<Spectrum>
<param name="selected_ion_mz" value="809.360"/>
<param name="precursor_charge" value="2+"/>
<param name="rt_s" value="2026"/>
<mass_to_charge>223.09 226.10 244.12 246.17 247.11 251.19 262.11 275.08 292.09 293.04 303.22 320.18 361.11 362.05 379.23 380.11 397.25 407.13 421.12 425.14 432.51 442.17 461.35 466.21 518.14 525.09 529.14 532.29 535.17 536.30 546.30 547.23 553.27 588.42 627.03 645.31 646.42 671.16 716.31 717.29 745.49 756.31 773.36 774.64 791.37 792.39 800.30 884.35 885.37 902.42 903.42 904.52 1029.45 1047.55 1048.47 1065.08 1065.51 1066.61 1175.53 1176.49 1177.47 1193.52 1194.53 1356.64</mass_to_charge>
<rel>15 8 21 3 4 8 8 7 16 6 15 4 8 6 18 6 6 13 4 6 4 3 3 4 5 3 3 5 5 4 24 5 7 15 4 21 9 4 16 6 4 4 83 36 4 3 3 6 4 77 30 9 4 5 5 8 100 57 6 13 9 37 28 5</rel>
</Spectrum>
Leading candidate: SSSYQYEGAVNEGAR (99%)
PTMs: none
Molecular formula: C67H100N20O27
Intensity explained: 72%
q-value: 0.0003
Marked peaks: 246.17: y2, 303.22: y3, 546.30: y5, 645.31: y6, 773.36: y8, 902.42: y9, 1065.51: y10, 1193.52: y11, 1356.64: y12, 262.11: b3, 425.14: b4, 553.27: b5, 756.31: y8-NH3, 1047.55: y10-H2O, 1175.53: y11-H2O, 1176.49: y11-NH3, 588.42: y11-H2O 2+, 244.12: b3-H2O, 407.13: b4-H2O, 535.17: b5-H2O, 397.25: a4, 716.31: b6 or y7, 547.23: y5 isotope, 646.42: y6 isotope, 903.42: y9 isotope, 1066.61: y10 isotope, 1177.47: y11-NH3 isotope, 1194.53: y11 isotope

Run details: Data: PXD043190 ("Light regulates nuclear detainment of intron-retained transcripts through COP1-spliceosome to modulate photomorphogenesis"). This sample is of Arabidopsis thaliana origin. Protease: trypsin. Acquired on Orbitrap Fusion with HCD. Fragment masses are of low resolution, good to about 0.5 m/z.